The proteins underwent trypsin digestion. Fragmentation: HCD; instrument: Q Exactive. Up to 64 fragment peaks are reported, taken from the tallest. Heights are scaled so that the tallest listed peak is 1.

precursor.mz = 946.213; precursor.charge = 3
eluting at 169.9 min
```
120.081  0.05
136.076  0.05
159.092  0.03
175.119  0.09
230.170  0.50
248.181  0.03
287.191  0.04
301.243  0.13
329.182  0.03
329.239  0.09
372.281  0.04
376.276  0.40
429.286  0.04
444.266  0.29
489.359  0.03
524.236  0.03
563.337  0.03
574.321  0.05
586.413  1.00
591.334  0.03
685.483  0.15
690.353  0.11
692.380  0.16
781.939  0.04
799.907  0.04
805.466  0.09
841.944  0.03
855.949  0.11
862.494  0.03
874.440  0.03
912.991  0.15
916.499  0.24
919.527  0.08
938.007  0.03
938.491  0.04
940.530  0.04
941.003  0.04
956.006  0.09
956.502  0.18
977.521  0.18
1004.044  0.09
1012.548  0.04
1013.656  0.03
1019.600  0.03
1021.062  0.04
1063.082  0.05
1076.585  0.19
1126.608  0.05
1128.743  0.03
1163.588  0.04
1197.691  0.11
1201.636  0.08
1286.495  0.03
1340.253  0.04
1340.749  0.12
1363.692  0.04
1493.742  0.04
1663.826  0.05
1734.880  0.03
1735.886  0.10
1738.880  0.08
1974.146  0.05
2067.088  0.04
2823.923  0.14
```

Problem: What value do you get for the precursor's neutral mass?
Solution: 2835.617 Da, calculated as (m/z − 1.00728) × 3.

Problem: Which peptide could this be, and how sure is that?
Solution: (+229.16)-VDFTLSSERDFALLSLQVPLK(+229.16) (99%)

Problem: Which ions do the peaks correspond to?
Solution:
m/z 376.276: y1
m/z 489.359: y2
m/z 586.413: y3
m/z 685.483: y4
m/z 1013.656: y7
m/z 329.239: b1
m/z 444.266: b2
m/z 591.334: b3
m/z 692.380: b4
m/z 805.466: b5
m/z 690.353: b10^2+
m/z 855.949: b13^2+
m/z 956.006: b15^2+
m/z 1012.548: b16^2+
m/z 1076.585: b17^2+
m/z 1004.044: b16-17^2+
m/z 301.243: a1
m/z 563.337: a3
m/z 940.530: p-17^3+
m/z 329.182: int. SLQ
m/z 120.081: imm F
m/z 230.170: intact tag
m/z 956.502: b15^2+ isotope

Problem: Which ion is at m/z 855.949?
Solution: m/z 855.949 is labelled b13^2+, which refers to the first 13 residues (VDFTLSSERDFAL), charge 2+.